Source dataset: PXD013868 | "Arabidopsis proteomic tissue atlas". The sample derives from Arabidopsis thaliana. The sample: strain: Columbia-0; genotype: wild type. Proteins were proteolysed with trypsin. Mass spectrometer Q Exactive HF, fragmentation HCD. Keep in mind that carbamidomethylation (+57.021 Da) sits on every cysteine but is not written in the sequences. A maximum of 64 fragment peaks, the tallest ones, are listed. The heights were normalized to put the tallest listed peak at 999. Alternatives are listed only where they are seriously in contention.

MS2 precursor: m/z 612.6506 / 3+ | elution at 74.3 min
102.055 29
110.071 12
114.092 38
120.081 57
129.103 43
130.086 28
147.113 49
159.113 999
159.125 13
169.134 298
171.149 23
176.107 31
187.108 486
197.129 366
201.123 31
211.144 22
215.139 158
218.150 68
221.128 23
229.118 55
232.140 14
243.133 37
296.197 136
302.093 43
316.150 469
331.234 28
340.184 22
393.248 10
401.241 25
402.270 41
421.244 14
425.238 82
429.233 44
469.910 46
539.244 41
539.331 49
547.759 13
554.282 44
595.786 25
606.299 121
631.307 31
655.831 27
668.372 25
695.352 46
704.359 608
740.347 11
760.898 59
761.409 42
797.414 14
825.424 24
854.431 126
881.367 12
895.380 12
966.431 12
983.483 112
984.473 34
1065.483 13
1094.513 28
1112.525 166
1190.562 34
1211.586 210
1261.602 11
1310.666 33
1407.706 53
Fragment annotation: 147.113 [y1+], 218.150 [y2+], 331.234 [y3+], 402.270 [y4+], 539.331 [y5+], 668.372 [y6+], 797.414 [y7+], 854.431 [y8+], 983.483 [y9+], 1112.525 [y10+], 1211.586 [y11+], 606.299 [y11++], 1310.666 [y12+], 655.831 [y12++], 1407.706 [y13+], 704.359 [y13++], 760.898 [y14++], 825.424 [y15++], 187.108 [b2+], 316.150 [b3+], 429.233 [b4+], 129.103 [y1-H2O+], 130.086 [y1-NH3+], 201.123 [y2-NH3+], 1094.513 [y10-H2O+], 547.759 [y10-H2O++], 695.352 [y13-H2O++], 159.113 [a2+], 401.241 [a4+], 169.134 [internal-PV-CO], 197.129 [internal-PV], 211.144 [internal-IP], 215.139 [internal-EI-CO], 229.118 [internal-VE], 243.133 [internal-EI], 296.197 [internal-PVV], 340.184 [internal-EIP], 425.238 [internal-PVVE], 554.282 [internal-PVVEE], 102.055 [immonium E], 110.071 [immonium H]
Candidate sequences:
- SVEIPVVEEGEEHALAK (confidence 0.99)
Modifications: none; Formula: C80H130N20O29; Monoisotopic mass: 1834.9313 Da; Mass error: -0.7 ppm; Bonds covered: 15 of 16; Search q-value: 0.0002; Order not fixed by the main ion series: S1-V2